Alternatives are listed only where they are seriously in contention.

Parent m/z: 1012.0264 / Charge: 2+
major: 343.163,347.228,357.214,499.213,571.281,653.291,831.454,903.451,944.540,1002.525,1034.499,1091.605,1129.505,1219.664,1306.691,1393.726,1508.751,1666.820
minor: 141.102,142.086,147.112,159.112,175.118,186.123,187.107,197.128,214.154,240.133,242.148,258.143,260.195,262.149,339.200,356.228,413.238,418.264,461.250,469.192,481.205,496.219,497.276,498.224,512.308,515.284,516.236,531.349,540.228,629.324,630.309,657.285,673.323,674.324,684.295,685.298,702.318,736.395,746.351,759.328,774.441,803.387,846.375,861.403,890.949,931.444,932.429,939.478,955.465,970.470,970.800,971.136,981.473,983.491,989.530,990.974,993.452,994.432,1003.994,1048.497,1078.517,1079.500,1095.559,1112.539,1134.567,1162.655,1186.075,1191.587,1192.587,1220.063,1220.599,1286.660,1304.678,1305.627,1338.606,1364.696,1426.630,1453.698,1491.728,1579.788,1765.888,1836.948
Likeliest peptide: K(cm)AVSADSSGAFIGGGELASLK (0.70); (cm)-KAVSADSSGAFIGGGELASLK (0.05); something unlisted (0.25)
Positional isomers that this scan does not fully resolve.
Identified fragments for the leading candidate:
147.11  y1+
159.11  a1+
240.13  b2-H2O+
258.14  b2+
260.20  y2+
339.20  b3-H2O+
347.23  y3+
357.21  b3+
418.26  y4+
497.28  b5-H2O+
515.28  b5+
531.35  y5+
630.31  b6+
673.32  b15-H2O++
774.44  y8+
803.39  b17++
831.45  y9+
932.43  b10+
944.54  y10+
1079.50  b11+
1091.61  y11+
1162.66  y12+
1192.59  b12+
1219.66  y13+
1306.69  y14+
1393.73  y15+
1491.73  y16-NH3+
1508.75  y16+
1579.79  y17+
1666.82  y18+
1765.89  y19+
1836.95  y20+

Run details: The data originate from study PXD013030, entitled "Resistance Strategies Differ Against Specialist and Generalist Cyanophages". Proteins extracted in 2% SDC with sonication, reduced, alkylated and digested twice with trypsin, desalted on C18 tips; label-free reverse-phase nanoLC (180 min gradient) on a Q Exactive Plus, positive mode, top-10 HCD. Sample details: organism: Synechococcus; treatment: cyanophage infection. Protease used: trypsin. Fragmentation was carried out by HCD.